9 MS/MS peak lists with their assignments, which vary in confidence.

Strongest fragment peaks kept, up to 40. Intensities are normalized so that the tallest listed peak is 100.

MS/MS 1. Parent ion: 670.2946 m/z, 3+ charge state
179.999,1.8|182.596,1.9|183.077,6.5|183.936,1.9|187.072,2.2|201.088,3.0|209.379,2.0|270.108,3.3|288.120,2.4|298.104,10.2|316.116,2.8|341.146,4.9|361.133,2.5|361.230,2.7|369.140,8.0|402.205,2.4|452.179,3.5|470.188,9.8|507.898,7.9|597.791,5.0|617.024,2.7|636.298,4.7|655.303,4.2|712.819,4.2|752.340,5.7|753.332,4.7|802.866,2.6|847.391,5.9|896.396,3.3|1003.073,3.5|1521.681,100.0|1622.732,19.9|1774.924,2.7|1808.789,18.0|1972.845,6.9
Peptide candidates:
- EADATPDDDRSSISSNSNK - 0.90
Mods: none
Precursor mass error: +0.1 ppm
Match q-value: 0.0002
Residues whose order the peaks leave open: E1-A2, D9-I13, S14-K19
Marked peaks:
m/z 183.077: b2-H2O
m/z 187.072: AD internal
m/z 201.088: b2
m/z 288.120: a3
m/z 298.104: b3-H2O
m/z 316.116: b3
m/z 369.140: b4-H2O
m/z 470.188: b5-H2O
m/z 597.791: y11(2+)
m/z 636.298: y6
m/z 655.303: y12(2+)
m/z 712.819: y13(2+)
m/z 752.340: y14-H2O(2+)
m/z 802.866: y15-H2O(2+)
m/z 847.391: y16(2+)
m/z 896.396: y17-NH3(2+)
m/z 1521.681: y14
m/z 1622.732: y15
m/z 1808.789: y17

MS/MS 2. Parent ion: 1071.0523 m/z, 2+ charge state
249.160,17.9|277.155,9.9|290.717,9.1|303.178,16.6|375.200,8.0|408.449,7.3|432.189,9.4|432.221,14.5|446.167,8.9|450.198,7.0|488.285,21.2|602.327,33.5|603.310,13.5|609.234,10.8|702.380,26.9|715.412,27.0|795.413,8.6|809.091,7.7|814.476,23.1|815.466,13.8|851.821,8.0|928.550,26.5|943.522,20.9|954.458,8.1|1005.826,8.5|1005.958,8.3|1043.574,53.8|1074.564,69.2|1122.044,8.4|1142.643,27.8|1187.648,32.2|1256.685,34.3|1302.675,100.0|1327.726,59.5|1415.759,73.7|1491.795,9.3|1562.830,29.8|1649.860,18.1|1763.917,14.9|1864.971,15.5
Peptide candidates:
- IYTNSFIDIMEVLGIEAGR - 0.99
Mods: none
Precursor mass error: +1.2 ppm
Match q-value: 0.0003
Residues whose order the peaks leave open: I1-Y2, G14-I15, A17-R19
Marked peaks:
m/z 249.160: a2
m/z 277.155: b2
m/z 303.178: y3
m/z 432.221: y4
m/z 450.198: TNSF internal
m/z 602.327: y6
m/z 715.412: y7
m/z 814.476: y8
m/z 943.522: y9
m/z 954.458: b8
m/z 1074.564: y10
m/z 1187.648: y11
m/z 1302.675: y12
m/z 1415.759: y13
m/z 1562.830: y14
m/z 1649.860: y15
m/z 1763.917: y16

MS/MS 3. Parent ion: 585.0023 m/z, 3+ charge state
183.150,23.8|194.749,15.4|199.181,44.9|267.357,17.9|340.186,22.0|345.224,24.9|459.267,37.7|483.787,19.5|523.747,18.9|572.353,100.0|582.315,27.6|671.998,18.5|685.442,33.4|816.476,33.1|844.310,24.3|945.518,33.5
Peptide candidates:
- ILPLEEIEMIINGIR - 0.90
Mods: none
Precursor mass error: -0.3 ppm
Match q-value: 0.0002
Residues whose order the peaks leave open: I1-I7, G13-R15
Marked peaks:
m/z 199.181: a2
m/z 340.186: PLE internal
m/z 345.224: y3
m/z 459.267: y4
m/z 572.353: y5
m/z 582.315: PLEEI internal
m/z 685.442: y6
m/z 816.476: y7
m/z 945.518: y8

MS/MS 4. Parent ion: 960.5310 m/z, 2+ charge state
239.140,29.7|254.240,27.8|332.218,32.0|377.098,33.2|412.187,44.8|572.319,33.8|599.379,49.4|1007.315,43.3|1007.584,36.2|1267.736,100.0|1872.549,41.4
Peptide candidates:
- FYTLQPMDVLLPILEK - 0.60
- none of these - 0.40
Marked peaks:
m/z 412.187: b3
m/z 599.379: y5
m/z 1267.736: y11

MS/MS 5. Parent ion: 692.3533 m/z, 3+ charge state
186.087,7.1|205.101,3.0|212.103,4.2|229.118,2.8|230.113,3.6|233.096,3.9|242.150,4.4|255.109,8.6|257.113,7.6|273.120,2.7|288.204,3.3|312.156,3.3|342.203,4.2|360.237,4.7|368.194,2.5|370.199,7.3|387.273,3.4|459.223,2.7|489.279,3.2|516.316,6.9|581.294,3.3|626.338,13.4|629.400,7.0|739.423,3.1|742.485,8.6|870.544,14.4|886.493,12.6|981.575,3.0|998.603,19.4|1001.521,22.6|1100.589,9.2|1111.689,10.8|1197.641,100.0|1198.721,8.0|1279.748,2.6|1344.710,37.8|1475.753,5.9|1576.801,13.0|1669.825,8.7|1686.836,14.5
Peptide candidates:
- GALQEIKQLYEYYSQNK - 0.90
Mods: none
Precursor mass error: +0.5 ppm
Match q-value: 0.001
Residues whose order the peaks leave open: G1-L3, Q4-E5, I6-L9, Y10-S14, Q15-K17
Marked peaks:
m/z 230.113: y4-NH3(2+)
m/z 242.150: b3
m/z 459.223: y4-NH3
m/z 981.575: b9
m/z 1576.801: y12
m/z 1669.825: b14-NH3
m/z 1686.836: b14

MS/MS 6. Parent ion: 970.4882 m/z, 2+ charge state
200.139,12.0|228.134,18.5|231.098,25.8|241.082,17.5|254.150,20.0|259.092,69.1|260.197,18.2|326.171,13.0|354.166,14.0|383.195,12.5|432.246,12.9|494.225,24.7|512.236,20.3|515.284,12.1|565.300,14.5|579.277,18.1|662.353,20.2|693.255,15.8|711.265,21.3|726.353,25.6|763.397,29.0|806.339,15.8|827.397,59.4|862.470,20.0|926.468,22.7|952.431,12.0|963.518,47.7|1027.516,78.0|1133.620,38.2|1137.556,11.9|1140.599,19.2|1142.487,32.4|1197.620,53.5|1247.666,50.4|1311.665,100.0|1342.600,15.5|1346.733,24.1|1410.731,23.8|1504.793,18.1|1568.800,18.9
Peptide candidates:
- EEIGTVNGITVTFM[+15.9949]GDLK - 0.99
Mods: oxidation on M14
Precursor mass error: +0.5 ppm
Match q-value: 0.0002
Residues whose order the peaks leave open: G4-T5, G15-D16, L17-K18
Marked peaks:
m/z 231.098: a2
m/z 241.082: b2-H2O
m/z 259.092: b2
m/z 260.197: y2
m/z 354.166: b3-H2O
m/z 432.246: y4
m/z 512.236: b5-H2O
m/z 515.284: y5-CH4SO
m/z 579.277: y5
m/z 662.353: y6-CH4SO
m/z 726.353: y6
m/z 763.397: y7-CH4SO
m/z 827.397: y7
m/z 862.470: y8-CH4SO
m/z 926.468: y8
m/z 963.518: y9-CH4SO
m/z 1027.516: y9
m/z 1133.620: y11-CH4SO
m/z 1140.599: y10
m/z 1197.620: y11
m/z 1247.666: y12-CH4SO
m/z 1311.665: y12
m/z 1346.733: y13-CH4SO
m/z 1410.731: y13
m/z 1504.793: y15-CH4SO
m/z 1568.800: y15

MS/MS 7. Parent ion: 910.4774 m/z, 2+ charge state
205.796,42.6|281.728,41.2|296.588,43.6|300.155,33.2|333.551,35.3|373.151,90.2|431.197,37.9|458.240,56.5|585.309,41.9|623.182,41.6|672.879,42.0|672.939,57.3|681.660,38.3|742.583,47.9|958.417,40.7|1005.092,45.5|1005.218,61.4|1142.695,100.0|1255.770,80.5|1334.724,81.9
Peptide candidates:
- [-17.0265]-QFNIVDEIVNIYELK - 0.60
- none of these - 0.40
Marked peaks:
m/z 373.151: b3
m/z 585.309: b5
m/z 1334.724: y11

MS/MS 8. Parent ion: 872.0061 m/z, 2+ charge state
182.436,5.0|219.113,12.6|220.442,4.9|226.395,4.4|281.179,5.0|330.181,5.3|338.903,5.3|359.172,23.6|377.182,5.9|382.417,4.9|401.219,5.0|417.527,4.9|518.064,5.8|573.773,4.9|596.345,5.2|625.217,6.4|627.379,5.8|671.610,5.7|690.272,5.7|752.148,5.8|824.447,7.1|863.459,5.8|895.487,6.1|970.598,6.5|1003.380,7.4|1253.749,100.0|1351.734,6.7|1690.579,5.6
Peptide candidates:
- FAASIPSVVNVLDAVIK - 0.90
Mods: none
Precursor mass error: -0.1 ppm
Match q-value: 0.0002
Residues whose order the peaks leave open: F1-A2, A3-S4, P6-V8, V9-K17
Marked peaks:
m/z 219.113: b2
m/z 359.172: b4-H2O
m/z 377.182: b4
m/z 596.345: PSVVNV internal
m/z 627.379: y12(2+)
m/z 970.598: y9
m/z 1253.749: y12

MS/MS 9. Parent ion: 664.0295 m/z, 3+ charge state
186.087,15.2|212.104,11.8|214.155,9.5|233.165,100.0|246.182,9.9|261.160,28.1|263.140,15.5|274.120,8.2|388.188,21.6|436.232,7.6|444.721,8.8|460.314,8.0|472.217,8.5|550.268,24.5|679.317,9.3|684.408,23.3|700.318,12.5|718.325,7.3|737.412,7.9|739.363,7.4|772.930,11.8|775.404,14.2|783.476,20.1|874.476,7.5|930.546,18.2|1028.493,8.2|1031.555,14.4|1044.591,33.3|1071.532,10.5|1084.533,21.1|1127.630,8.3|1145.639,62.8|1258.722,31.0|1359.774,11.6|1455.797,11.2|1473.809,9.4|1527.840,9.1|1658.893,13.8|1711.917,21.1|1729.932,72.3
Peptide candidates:
- FIANANTLTNFVSHTIVK - 0.99
Mods: none
Precursor mass error: -0.8 ppm
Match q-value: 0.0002
Residues whose order the peaks leave open: F1-I2, S13-H14, T15-I16, V17-K18
Marked peaks:
m/z 186.087: AN internal
m/z 233.165: a2
m/z 246.182: y2
m/z 261.160: b2
m/z 460.314: y4
m/z 684.408: y6
m/z 737.412: y13(2+)
m/z 772.930: y14(2+)
m/z 783.476: y7
m/z 930.546: y8
m/z 1044.591: y9
m/z 1127.630: y10-H2O
m/z 1145.639: y10
m/z 1258.722: y11
m/z 1359.774: y12
m/z 1455.797: y13-H2O
m/z 1473.809: y13
m/z 1658.893: y15
m/z 1711.917: y16-H2O
m/z 1729.932: y16

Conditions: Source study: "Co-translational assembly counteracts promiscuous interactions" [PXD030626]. This one is from Saccharomyces cerevisiae. The protease here was trypsin. Mass spectrometer: Orbitrap Fusion Lumos. Peaks come from MaxQuant's processed lists, in which most multiply charged fragments are given as 1+.